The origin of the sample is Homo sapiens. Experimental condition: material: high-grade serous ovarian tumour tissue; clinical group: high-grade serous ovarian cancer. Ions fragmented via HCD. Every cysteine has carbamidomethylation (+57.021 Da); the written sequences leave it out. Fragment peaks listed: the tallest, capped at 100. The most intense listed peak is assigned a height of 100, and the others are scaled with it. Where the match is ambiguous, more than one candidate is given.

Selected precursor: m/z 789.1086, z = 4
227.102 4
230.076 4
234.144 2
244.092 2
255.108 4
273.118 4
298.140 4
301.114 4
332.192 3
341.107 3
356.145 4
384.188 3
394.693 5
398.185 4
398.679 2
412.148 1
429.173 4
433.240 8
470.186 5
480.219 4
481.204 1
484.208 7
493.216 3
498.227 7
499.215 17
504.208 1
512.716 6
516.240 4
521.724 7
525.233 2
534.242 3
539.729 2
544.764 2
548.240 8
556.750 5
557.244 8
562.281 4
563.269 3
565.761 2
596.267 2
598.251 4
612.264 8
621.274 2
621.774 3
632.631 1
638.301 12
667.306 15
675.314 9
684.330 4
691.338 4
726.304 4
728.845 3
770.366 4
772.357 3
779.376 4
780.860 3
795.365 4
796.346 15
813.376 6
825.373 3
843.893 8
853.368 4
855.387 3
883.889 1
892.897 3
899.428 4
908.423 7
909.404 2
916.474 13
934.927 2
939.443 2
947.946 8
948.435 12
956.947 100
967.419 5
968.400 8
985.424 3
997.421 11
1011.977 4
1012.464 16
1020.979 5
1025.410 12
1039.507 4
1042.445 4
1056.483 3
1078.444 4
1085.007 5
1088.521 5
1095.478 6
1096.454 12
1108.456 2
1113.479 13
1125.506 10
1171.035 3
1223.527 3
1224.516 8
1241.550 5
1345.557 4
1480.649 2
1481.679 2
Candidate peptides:
  QGSKDPAEGDGAQPEETPRDGDKPEETQGK: 0.99
Mods: none | Error: -2.4 ppm | Intensity explained: 80% | Bonds covered: 18 of 29 | Protein: Neutral alpha-glucosidase AB (GANAB, Q14697) | Precursor neutral mass: 3152.405 Da
Explained peaks:
956.95 → y17++
499.22 → b5-NH3
1012.46 → y18-NH3++
667.31 → b7-NH3
796.35 → b8-NH3
916.47 → y8
1113.48 → b12
948.44 → y17-NH3++
638.30 → y17+++
1096.45 → b12-NH3
1025.41 → b11-NH3
947.95 → y17-H2O++
843.89 → y15++
968.40 → b10-NH3
557.24 → b12++
612.26 → b13-H2O++
548.24 → b12-H2O++
433.24 → y4
1224.52 → b13-NH3
521.72 → b11++
498.23 → b5-H2O
484.21 → b10-H2O++
908.42 → y16++
1095.48 → b12-H2O
813.38 → b8
512.72 → b11-H2O++
1085.01 → y20++
470.19 → int(PAEGD)
1241.55 → b13
1020.98 → y18++
967.42 → b10-H2O
1088.52 → y10
394.69 → y7++
230.08 → int(GDG)
301.11 → int(GDGA)
684.33 → b7
1011.98 → y18-H2O++
227.10 → int(PE)
795.37 → b8-H2O
899.43 → y16-H2O++
356.15 → int(PEE)
562.28 → y5
853.37 → b9-NH3
516.24 → b5
298.14 → int(PAE)
273.12 → b3
398.19 → b8-H2O++
255.11 → b3-H2O
779.38 → y14++
770.37 → y7-H2O
1042.45 → b11
1056.48 → y19++
384.19 → b4-NH3
1171.04 → y22++
493.22 → b10++
332.19 → y3
985.42 → b10
1223.53 → b13-H2O
728.85 → y13++
544.76 → y10++
596.27 → b6-NH3
621.27 → b13++
398.68 → b8-NH3++
244.09 → int(DGA)